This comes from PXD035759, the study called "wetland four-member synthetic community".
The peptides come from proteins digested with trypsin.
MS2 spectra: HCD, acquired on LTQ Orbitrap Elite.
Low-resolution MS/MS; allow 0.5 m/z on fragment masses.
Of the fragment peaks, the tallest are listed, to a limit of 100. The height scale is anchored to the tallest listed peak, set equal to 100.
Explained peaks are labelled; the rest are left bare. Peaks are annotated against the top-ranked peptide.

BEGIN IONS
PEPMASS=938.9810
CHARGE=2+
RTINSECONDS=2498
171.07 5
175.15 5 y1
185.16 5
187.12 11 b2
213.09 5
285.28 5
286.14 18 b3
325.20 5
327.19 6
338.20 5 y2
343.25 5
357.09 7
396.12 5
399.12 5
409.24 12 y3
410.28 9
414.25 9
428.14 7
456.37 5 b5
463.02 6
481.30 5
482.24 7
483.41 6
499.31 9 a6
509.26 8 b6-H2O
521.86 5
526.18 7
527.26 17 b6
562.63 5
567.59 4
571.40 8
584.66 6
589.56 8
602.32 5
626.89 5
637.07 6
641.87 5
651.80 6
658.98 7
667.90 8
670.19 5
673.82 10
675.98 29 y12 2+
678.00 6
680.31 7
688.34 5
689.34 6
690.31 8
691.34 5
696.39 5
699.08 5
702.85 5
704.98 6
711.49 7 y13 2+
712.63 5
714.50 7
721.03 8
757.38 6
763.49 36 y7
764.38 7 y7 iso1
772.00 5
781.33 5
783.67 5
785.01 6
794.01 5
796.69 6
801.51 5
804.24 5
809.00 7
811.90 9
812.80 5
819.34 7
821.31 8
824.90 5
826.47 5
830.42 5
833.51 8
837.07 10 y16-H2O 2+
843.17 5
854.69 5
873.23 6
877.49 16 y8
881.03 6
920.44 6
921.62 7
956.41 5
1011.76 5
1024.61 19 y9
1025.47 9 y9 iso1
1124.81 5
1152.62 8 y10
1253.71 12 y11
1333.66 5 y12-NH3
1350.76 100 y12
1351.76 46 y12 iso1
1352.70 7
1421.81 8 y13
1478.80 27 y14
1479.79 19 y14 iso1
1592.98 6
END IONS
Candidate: GQ[Deamidated]VLGAPTQFNPSGIAYR (confidence 0.98)
Theoretical neutral mass: 1875.9479 Da
Precursor error: -0.2 ppm
Matched intensity: 50%
Bonds covered: 13 of 17
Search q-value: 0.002
Protein match: Extracellular solute-binding protein family 1 (Ccel_2112, B8I424)
Species: Ruminiclostridium cellulolyticum
Residues the ladder does not order: G1-Q2, P12-I15